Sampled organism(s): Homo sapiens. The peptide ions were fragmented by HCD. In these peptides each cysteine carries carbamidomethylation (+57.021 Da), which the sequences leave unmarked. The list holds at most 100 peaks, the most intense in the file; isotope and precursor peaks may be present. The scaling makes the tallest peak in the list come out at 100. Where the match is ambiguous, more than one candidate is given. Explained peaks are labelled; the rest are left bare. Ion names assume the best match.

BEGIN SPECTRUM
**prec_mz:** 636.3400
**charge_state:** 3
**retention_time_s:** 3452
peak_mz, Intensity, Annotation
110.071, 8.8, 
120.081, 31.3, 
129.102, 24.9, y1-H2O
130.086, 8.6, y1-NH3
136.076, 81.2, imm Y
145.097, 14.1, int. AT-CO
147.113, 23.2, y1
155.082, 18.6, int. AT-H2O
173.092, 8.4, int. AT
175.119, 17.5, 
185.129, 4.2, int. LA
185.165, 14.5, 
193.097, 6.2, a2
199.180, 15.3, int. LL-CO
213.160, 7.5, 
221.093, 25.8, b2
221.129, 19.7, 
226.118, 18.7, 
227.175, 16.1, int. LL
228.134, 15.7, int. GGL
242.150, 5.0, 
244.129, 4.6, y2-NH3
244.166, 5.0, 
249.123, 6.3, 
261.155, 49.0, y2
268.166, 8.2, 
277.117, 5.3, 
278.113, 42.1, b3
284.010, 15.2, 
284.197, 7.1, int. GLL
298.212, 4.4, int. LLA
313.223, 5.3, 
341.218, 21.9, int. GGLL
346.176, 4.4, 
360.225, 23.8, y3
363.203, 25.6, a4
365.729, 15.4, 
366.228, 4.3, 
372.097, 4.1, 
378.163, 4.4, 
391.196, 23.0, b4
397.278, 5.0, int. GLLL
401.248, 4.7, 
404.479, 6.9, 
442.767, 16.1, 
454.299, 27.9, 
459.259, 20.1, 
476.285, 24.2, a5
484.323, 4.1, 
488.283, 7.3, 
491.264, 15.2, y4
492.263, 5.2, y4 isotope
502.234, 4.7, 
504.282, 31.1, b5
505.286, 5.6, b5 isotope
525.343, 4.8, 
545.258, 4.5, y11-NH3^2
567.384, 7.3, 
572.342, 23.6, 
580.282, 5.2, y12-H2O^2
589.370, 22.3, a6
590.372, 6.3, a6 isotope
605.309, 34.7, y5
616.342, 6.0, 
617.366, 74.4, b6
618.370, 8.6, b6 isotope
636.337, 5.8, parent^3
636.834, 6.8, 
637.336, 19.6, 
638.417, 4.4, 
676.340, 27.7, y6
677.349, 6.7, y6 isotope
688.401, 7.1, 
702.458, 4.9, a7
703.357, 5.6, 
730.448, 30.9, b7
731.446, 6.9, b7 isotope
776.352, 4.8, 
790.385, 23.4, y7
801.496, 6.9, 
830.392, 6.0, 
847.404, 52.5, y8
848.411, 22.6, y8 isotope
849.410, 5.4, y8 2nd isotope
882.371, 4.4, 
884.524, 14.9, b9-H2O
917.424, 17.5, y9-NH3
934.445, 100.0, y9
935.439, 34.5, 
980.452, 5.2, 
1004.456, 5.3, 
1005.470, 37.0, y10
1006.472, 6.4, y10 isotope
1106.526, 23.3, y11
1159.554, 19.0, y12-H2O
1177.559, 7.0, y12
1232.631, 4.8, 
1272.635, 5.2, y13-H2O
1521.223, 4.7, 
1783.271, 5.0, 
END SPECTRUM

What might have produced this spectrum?
YGGLLLLATASGNANMVNK
Certainty: very strong, 99%

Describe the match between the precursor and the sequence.
The theoretical value, m/z 636.3400, yields a relative error of 0.0 ppm.